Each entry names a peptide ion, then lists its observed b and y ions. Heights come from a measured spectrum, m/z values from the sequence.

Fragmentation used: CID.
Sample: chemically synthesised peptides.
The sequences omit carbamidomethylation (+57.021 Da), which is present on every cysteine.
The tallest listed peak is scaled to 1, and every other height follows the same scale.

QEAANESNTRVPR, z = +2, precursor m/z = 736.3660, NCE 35
607.815, 1.000 "y(11)^2"
272.172, 0.219 "y(2)"
829.464, 0.143 "y(7)"
371.240, 0.096 "y(3)"
649.310, 0.090 "b(12)^2"
1200.560, 0.084 "b(11)"
672.337, 0.078 "y(12)^2"
415.236, 0.070 "y(7)^2"
1101.492, 0.055 "b(10)"
572.297, 0.044 "y(10)^2"
628.389, 0.037 "y(5)"
1297.613, 0.037 "b(12)"
643.268, 0.033 "b(6)"
536.778, 0.033 "y(9)^2"
844.343, 0.029 "b(8)"
958.506, 0.027 "y(8)"
479.757, 0.026 "y(8)^2"
527.341, 0.024 "y(4)"
400.183, 0.022 "b(4)"
258.108, 0.018 "b(2)"
329.146, 0.017 "b(3)"
1214.624, 0.017 "y(11)"
1072.549, 0.016 "y(9)"
1143.587, 0.015 "y(10)"
1343.666, 0.013 "y(12)"
600.784, 0.005 "b(11)^2"
514.226, 0.004 "b(5)"
742.432, 0.003 "y(6)"
945.391, 0.002 "b(9)"

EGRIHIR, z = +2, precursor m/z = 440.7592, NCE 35
376.238, 1.000 "y(6)^2"
706.399, 0.341 "b(6)"
175.119, 0.323 "y(1)"
425.262, 0.256 "y(3)"
538.346, 0.245 "y(4)"
288.203, 0.104 "y(2)"
593.315, 0.096 "b(5)"
343.172, 0.093 "b(3)"
297.161, 0.064 "b(5)^2"
347.727, 0.038 "y(5)^2"
269.677, 0.036 "y(4)^2"
456.257, 0.026 "b(4)"
751.469, 0.019 "y(6)"
187.071, 0.016 "b(2)"
694.447, 0.002 "y(5)"

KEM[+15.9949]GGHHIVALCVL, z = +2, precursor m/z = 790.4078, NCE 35
724.860, 1.000 "b(13)^2"
675.326, 0.495 "b(12)^2"
1005.493, 0.208 "b(9)"
1189.615, 0.180 "b(11)"
595.311, 0.160 "b(11)^2"
906.425, 0.144 "b(8)"
726.360, 0.127 "y(13)^2"
1076.531, 0.111 "b(10)"
538.769, 0.084 "b(10)^2"
391.201, 0.069 "y(3)"
674.391, 0.061 "y(6)"
656.282, 0.061 "b(6)"
924.534, 0.054 "y(8)"
661.839, 0.038 "y(12)^2"
503.250, 0.028 "b(9)^2"
575.322, 0.025 "y(5)"
504.285, 0.024 "y(4)"
588.321, 0.020 "y(11)^2"
1061.592, 0.018 "y(9)"
453.716, 0.015 "b(8)^2"
1175.635, 0.014 "y(11)"
397.174, 0.012 "b(7)^2"
1322.671, 0.011 "y(12)"
531.300, 0.011 "y(9)^2"
793.341, 0.010 "b(7)"
559.811, 0.010 "y(10)^2"
1451.713, 0.009 "y(13)"
519.223, 0.009 "b(5)"
1118.614, 0.009 "y(10)"
462.202, 0.006 "b(4)"
1349.645, 0.005 "b(12)"
405.180, 0.004 "b(3)"
258.145, 0.003 "b(2)"
231.170, 0.002 "y(2)"

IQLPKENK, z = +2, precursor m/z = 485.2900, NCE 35
728.430, 1.000 "y(6)"
615.346, 0.932 "y(5)"
242.150, 0.706 "b(2)"
355.216, 0.308 "b(6)^2"
355.234, 0.308 "b(3)"
709.424, 0.291 "b(6)"
261.156, 0.203 "y(2)"
428.748, 0.184 "y(7)^2"
823.467, 0.068 "b(7)"
364.719, 0.041 "y(6)^2"
390.198, 0.027 "y(3)"
856.489, 0.027 "y(7)"
518.293, 0.025 "y(4)"
580.382, 0.016 "b(5)"
452.287, 0.014 "b(4)"
147.113, 0.014 "y(1)"
308.177, 0.005 "y(5)^2"
290.694, 0.004 "b(5)^2"

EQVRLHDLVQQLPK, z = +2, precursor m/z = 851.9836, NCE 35
673.862, 1.000 "b(11)^2"
673.899, 1.000 "y(11)^2"
878.448, 0.800 "b(7)"
730.404, 0.666 "b(12)^2"
1459.802, 0.663 "b(12)"
825.519, 0.628 "y(7)"
1090.600, 0.408 "b(9)"
787.462, 0.300 "y(13)^2"
609.833, 0.277 "b(10)^2"
1218.659, 0.204 "b(10)"
763.421, 0.189 "b(6)"
1346.718, 0.163 "b(11)"
1346.790, 0.163 "y(11)"
991.532, 0.148 "b(8)"
778.931, 0.148 "b(13)^2"
545.804, 0.139 "b(9)^2"
613.367, 0.115 "y(5)"
940.546, 0.099 "y(8)"
712.435, 0.085 "y(6)"
357.177, 0.082 "b(3)"
357.250, 0.082 "y(3)"
496.270, 0.081 "b(8)^2"
595.848, 0.079 "y(10)^2"
439.728, 0.069 "b(7)^2"
626.362, 0.063 "b(5)"
244.166, 0.062 "y(2)"
513.278, 0.053 "b(4)"
723.433, 0.045 "y(12)^2"
1077.605, 0.045 "y(9)"
1190.689, 0.042 "y(10)"
485.308, 0.037 "y(4)"
413.263, 0.015 "y(7)^2"
1445.859, 0.008 "y(12)"
539.306, 0.008 "y(9)^2"
258.108, 0.007 "b(2)"
1556.854, 0.006 "b(13)"
1573.917, 0.003 "y(13)"

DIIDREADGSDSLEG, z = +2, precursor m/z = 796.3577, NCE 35
758.842, 1.000 "b(14)^2"
1387.634, 0.239 "b(13)"
813.410, 0.234 "b(7)"
694.320, 0.220 "b(13)^2"
1072.491, 0.181 "b(10)"
928.437, 0.180 "b(8)"
779.305, 0.161 "y(8)"
637.778, 0.112 "b(12)^2"
1187.517, 0.094 "b(11)"
1274.550, 0.083 "b(12)"
664.278, 0.082 "y(7)"
742.373, 0.068 "b(6)"
682.302, 0.051 "y(13)^2"
985.458, 0.050 "b(9)"
613.330, 0.040 "b(5)"
1250.513, 0.038 "y(12)"
850.342, 0.034 "y(9)"
520.225, 0.033 "y(5)"
607.257, 0.023 "y(6)"
979.385, 0.022 "y(10)"
594.262, 0.016 "b(11)^2"
318.166, 0.016 "y(3)"
405.198, 0.015 "y(4)"
1135.486, 0.015 "y(11)"
342.202, 0.011 "b(3)"
1363.597, 0.009 "y(13)"
457.229, 0.008 "b(4)"
738.844, 0.008 "y(14)^2"
536.749, 0.004 "b(10)^2"
407.209, 0.004 "b(7)^2"
229.118, 0.003 "b(2)"
493.233, 0.002 "b(9)^2"
568.247, 0.001 "y(11)^2"

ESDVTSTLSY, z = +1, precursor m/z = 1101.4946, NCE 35
833.389, 1.000 "b(8)"
920.421, 0.572 "b(9)"
720.305, 0.156 "b(7)"
671.325, 0.153 "y(6)"
619.257, 0.089 "b(6)"
770.393, 0.086 "y(7)"
532.225, 0.083 "b(5)"
885.420, 0.078 "y(8)"
570.277, 0.063 "y(5)"
431.177, 0.029 "b(4)"
483.245, 0.029 "y(4)"
382.197, 0.011 "y(3)"
332.109, 0.006 "b(3)"
972.452, 0.005 "y(9)"

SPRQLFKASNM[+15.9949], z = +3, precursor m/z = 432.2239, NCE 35
565.309, 1.000 "b(10)^2"
566.260, 0.350 "y(5)"
365.206, 0.162 "b(6)^2"
291.672, 0.126 "b(5)^2"
166.053, 0.090 "y(1)"
508.288, 0.060 "b(9)^2"
469.252, 0.059 "b(4)"
582.336, 0.056 "b(5)"
713.329, 0.037 "y(6)"
413.710, 0.033 "y(7)^2"
729.404, 0.032 "b(6)"
464.772, 0.029 "b(8)^2"
235.130, 0.027 "b(4)^2"
280.096, 0.024 "y(2)"
357.168, 0.018 "y(6)^2"
367.128, 0.013 "y(3)"
555.790, 0.013 "y(9)^2"
185.092, 0.012 "b(2)"
604.316, 0.007 "y(10)^2"
341.193, 0.005 "b(3)"
438.165, 0.004 "y(4)"
283.634, 0.003 "y(5)^2"
826.413, 0.002 "y(7)"
429.253, 0.002 "b(7)^2"
171.100, 0.002 "b(3)^2"
477.739, 0.001 "y(8)^2"
857.499, 0.001 "b(7)"
1015.568, 0.001 "b(9)"
928.536, 0.001 "b(8)"

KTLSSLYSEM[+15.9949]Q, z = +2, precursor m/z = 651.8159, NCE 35
793.445, 1.000 "b(7)"
510.186, 0.556 "y(4)"
1156.555, 0.556 "b(10)"
630.382, 0.517 "b(6)"
673.250, 0.423 "y(5)"
1009.520, 0.332 "b(9)"
294.112, 0.253 "y(2)"
578.781, 0.238 "b(10)^2"
880.477, 0.174 "b(8)"
960.398, 0.147 "y(8)"
786.334, 0.124 "y(6)"
873.366, 0.108 "y(7)"
517.298, 0.096 "b(5)"
430.266, 0.067 "b(4)"
423.154, 0.058 "y(3)"
343.234, 0.057 "b(3)"
1073.482, 0.043 "y(9)"
259.153, 0.031 "b(5)^2"
505.264, 0.027 "b(9)^2"
230.150, 0.025 "b(2)"
1174.530, 0.025 "y(10)"
440.742, 0.007 "b(8)^2"
397.226, 0.003 "b(7)^2"

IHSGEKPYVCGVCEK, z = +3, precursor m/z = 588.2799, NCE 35
756.845, 1.000 "y(13)^2"
251.150, 0.201 "b(2)"
713.329, 0.200 "y(12)^2"
1111.491, 0.061 "y(9)"
506.267, 0.055 "b(9)^2"
752.307, 0.049 "y(6)"
556.249, 0.045 "y(9)^2"
614.793, 0.024 "b(11)^2"
851.375, 0.024 "y(7)"
338.182, 0.024 "b(3)"
808.863, 0.023 "b(14)^2"
912.457, 0.021 "b(8)"
436.186, 0.021 "y(3)"
524.246, 0.016 "b(5)"
825.374, 0.015 "y(14)^2"
376.657, 0.012 "y(6)^2"
664.327, 0.012 "b(12)^2"
744.342, 0.012 "b(13)^2"
652.341, 0.012 "b(6)"
507.723, 0.011 "y(8)^2"
535.254, 0.011 "y(4)"
592.276, 0.009 "y(5)"
456.732, 0.009 "b(8)^2"
1011.526, 0.008 "b(9)"
276.155, 0.005 "y(2)"
1014.438, 0.003 "y(8)"
375.201, 0.003 "b(7)^2"
426.191, 0.002 "y(7)^2"
395.204, 0.002 "b(4)"
1239.586, 0.001 "y(10)"
1327.646, 0.001 "b(12)"
1368.629, 0.001 "y(11)"
1425.650, 0.001 "y(12)"
1512.682, 0.001 "y(13)"
1228.578, 0.001 "b(11)"
326.674, 0.001 "b(6)^2"
1171.556, 0.001 "b(10)"

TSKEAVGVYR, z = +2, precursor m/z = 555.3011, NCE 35
461.261, 1.000 "y(8)^2"
793.420, 0.870 "y(7)"
664.378, 0.774 "y(6)"
494.272, 0.667 "y(4)"
593.341, 0.373 "y(5)"
446.225, 0.260 "b(4)"
504.777, 0.213 "y(9)^2"
616.330, 0.190 "b(6)"
338.182, 0.118 "y(2)"
517.262, 0.112 "b(5)"
921.515, 0.092 "y(8)"
317.182, 0.069 "b(3)"
772.420, 0.055 "b(8)"
437.251, 0.051 "y(3)"
175.119, 0.022 "y(1)"
935.483, 0.022 "b(9)"
673.352, 0.020 "b(7)"
189.087, 0.015 "b(2)"
337.179, 0.008 "b(7)^2"
1008.547, 0.004 "y(9)"
259.134, 0.003 "b(5)^2"
468.245, 0.003 "b(9)^2"
297.174, 0.002 "y(5)^2"
386.714, 0.002 "b(8)^2"
332.692, 0.001 "y(6)^2"
397.214, 0.001 "y(7)^2"